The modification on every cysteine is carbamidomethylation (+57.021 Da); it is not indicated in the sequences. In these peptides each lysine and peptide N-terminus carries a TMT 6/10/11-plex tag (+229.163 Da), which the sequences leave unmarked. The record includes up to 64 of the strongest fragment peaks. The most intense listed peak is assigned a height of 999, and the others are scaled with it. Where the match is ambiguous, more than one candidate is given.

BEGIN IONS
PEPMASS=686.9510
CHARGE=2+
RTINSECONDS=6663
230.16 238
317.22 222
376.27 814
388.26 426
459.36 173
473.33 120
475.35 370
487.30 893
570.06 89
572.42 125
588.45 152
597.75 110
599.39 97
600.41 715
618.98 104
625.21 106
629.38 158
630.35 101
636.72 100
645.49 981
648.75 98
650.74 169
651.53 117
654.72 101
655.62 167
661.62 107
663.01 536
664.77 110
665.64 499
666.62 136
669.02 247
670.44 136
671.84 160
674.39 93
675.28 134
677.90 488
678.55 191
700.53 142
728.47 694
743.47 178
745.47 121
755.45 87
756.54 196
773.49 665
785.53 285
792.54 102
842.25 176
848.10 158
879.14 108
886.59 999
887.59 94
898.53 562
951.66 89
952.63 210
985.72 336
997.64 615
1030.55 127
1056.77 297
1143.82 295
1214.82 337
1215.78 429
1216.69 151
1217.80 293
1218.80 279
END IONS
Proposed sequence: SAVIQGLVK
Certainty: very high
Alternatives: n/a
Calculated mass: 1371.8855 Da
Precursor error: +1.4 ppm
Explained intensity: 57%
Bonds covered: 8 of 8
From protein: WD repeat-containing protein 75 (WDR75, Q8IWA0)
Organism: Homo sapiens
Measured neutral mass: 1371.887 Da
Order taken from the database: none
Labelled peaks:
317.22 → b(1)
376.27 → y(1)
388.26 → b(2)
459.36 → a(3)
475.35 → y(2)
487.30 → b(3)
572.42 → a(4)
588.45 → y(3)
600.41 → b(4)
645.49 → y(4)
677.90 → precursor-H2O^2
728.47 → b(5)
756.54 → y(5)-NH3
773.49 → y(5)
785.53 → b(6)
886.59 → y(6)
887.59 → y(6)+i
898.53 → b(7)
985.72 → y(7)
997.64 → b(8)
1056.77 → y(8)

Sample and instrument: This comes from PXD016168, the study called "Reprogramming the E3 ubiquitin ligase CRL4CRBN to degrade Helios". This one is from Homo sapiens. Recorded for this sample: run type: fraction series; strain: Jurkat; material: cells; health: T-cell acute lymphoblastic leukemia cell line; time: 4 hours; tmt channels: vehicle (DMSO) x3, ALV1 1 µM, ALV2 1 µM; fraction: 7. Protein cleavage by trypsin. Spectra were acquired by CID fragmentation; the instrument was Orbitrap Fusion Lumos. The fragment scans are low resolution (about ±0.5 m/z).